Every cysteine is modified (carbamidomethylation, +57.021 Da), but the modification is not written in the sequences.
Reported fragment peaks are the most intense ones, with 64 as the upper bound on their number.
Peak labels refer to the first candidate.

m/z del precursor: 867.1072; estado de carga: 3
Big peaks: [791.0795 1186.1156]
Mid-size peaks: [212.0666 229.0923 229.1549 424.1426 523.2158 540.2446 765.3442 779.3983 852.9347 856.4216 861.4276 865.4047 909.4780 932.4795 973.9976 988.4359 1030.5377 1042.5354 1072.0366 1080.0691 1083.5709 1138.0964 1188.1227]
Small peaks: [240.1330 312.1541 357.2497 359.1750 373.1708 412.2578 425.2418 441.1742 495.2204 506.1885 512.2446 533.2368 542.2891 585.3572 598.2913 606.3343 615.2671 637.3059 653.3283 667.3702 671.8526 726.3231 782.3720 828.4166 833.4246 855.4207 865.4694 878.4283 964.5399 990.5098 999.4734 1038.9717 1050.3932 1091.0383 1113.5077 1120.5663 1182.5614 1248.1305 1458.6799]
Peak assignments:
229.1549,y2
357.2497,y3
585.3572,y5
1083.5709,y10
542.2891,y10 2+
606.3343,y11 2+
671.8526,y12 2+
779.3983,y14 2+
852.9347,y15 2+
909.4780,y16 2+
973.9976,y17 2+
1030.5377,y18 2+
1080.0691,y19 2+
1186.1156,y21 2+
791.0795,y21 3+
229.0923,b2
441.1742,b4
540.2446,b5
653.3283,b6
782.3720,b7
1042.5354,b9
212.0666,b2-NH3
424.1426,b4-NH3
523.2158,b5-NH3
765.3442,b7-NH3
878.4283,b8-NH3
855.4207,b15-H2O 2+
999.4734,b18-NH3 2+
1113.5077,b20-NH3 2+
512.2446,a5
861.4276,p-NH3 3+
312.1541,PDV internal
425.2418,PDVL internal
667.3702,PDVLEL internal
Matches:
1. NNPDVLELFNTMKPNESAVEKPL, 99%
Calculated monoisotopic mass: 2598.3000 Da | Error: -0.1 ppm | Share of listed intensity explained: 75% | Cleavages seen: 13 of 22 | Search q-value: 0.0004 | Measured neutral mass: 2598.300 Da | Cleavage: one end was not made by the enzyme

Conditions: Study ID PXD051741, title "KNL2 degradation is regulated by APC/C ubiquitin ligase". Taxon: Arabidopsis thaliana. Recorded for this sample: extract: IgG bead affinity purification, in-gel tryptic digest. The sample was digested using trypsin. Data acquired on maXis.